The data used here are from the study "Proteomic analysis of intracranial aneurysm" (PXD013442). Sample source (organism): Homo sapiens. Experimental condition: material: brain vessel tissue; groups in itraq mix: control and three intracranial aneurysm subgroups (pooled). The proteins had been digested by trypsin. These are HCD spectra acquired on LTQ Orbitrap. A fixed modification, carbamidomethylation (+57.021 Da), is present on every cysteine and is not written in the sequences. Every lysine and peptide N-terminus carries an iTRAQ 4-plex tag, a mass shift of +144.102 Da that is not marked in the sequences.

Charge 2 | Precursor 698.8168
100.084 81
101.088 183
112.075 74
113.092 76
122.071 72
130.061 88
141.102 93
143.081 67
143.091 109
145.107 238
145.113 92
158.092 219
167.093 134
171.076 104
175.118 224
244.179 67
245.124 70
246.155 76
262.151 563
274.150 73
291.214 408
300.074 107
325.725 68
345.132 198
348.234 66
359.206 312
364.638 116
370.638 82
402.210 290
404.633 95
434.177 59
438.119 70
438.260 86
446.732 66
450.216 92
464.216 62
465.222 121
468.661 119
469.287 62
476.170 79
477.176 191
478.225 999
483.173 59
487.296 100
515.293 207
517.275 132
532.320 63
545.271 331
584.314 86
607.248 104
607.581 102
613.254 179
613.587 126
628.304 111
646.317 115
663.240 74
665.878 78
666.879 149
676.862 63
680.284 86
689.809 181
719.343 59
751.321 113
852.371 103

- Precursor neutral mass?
  That works out to 1395.619 Da: (m/z − 1.00728) × 2.

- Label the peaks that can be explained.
  y1+ +R 175.118, y2+ +S 262.151, y4+ +SE 478.225, y6+ +SD 680.284, y7+ +A 751.321, y8+ +T 852.371, b1+ +V 244.179, b2+ +D 359.206, b4+ +GE 545.271, b5+ +T 646.317, y1-NH3+ 158.092, y2-NH3+ 245.124, b5-H2O+ 628.304, a4+ 517.275, parent-H2O++ 689.809

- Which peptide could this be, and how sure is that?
  1) VDGETASDSESR (99%)